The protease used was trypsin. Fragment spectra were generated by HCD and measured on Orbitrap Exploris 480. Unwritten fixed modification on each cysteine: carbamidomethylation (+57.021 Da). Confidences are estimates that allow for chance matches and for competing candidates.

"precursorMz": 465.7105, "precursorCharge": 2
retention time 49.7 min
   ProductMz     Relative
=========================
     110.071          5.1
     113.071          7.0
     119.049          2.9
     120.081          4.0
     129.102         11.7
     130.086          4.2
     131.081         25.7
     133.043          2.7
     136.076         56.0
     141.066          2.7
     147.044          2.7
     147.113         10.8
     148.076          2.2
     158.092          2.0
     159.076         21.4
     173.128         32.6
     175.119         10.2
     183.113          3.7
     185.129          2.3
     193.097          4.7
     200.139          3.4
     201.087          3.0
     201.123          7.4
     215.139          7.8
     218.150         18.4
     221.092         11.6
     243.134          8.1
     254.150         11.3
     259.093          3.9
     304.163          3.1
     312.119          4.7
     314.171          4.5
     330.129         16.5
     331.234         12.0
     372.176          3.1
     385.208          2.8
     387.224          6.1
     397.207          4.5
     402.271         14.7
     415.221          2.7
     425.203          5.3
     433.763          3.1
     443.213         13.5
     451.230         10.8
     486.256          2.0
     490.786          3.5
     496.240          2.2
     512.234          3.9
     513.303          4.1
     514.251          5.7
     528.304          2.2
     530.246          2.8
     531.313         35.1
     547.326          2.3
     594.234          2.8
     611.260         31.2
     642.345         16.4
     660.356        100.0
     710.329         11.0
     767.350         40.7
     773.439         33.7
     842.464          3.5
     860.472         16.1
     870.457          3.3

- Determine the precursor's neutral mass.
  929.406 Da; that is (m/z − 1.00728) times 2.

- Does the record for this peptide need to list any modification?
  None to report.

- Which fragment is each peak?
  175.119 [y1 +R], 304.163 [y2 +E], 451.230 [y3 +F], 611.260 [y4 +C], 710.329 [y5 +V], 767.350 [y6 +G], 221.092 [b2 +YG], 158.092 [y1-NH3], 594.234 [y4-NH3], 193.097 [a2], 120.081 [immonium F], 133.043 [immonium C(cam)], 136.076 [immonium Y]

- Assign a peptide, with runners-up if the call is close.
  #1 YGVCFER	confident, 99%

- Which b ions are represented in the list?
  b2.

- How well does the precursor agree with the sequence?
  The deviation from the calculated m/z of 465.7105 is -0.1 ppm.

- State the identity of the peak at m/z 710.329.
  m/z: 710.329 | Ion: y5 | Description: the last 5 residues (VCFER), charge 1+